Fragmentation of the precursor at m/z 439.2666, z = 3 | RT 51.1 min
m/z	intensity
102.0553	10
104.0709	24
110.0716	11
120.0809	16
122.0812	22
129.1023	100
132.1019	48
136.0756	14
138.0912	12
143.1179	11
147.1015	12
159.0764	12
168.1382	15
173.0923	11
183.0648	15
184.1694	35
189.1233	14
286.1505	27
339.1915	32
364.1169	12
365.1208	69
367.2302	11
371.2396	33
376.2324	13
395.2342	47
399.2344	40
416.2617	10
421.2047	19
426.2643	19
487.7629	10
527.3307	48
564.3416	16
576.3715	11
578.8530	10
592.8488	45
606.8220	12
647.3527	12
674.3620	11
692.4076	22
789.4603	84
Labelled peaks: 102.0553 = imm. E; 132.1019 = y1; 136.0756 = imm. Y; 189.1233 = y2; 286.1505 = b2; 371.2396 = a3; 395.2342 = y7^2; 399.2344 = b3; 426.2643 = b7^2; 527.3307 = b4; 564.3416 = b9^2; 592.8488 = b10^2; 692.4076 = y6; 789.4603 = y7
Candidates:
* RELKPARIYGL (99%)
Calculated monoisotopic mass: 1314.7772 Da
Explained intensity: 47%
Cleavages seen: 7 of 10
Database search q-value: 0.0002
Source protein: ATP synthase F(1) complex subunit gamma, mitochondrial (ATP5F1C, P36542)
Position in protein: 61-71
Taxon: Homo sapiens

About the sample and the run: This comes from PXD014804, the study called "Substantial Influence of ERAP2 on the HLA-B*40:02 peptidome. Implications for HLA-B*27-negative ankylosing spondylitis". Organism: Homo sapiens. Experimental condition: strain: HMy2.C1R transfected with HLA-B*40:02; material: B lymphoblastoid cells; extract: HLA class I-bound peptides (W6/32 immunoaffinity, acid elution). Digestion enzyme: none used. Instrument: Q Exactive, HCD.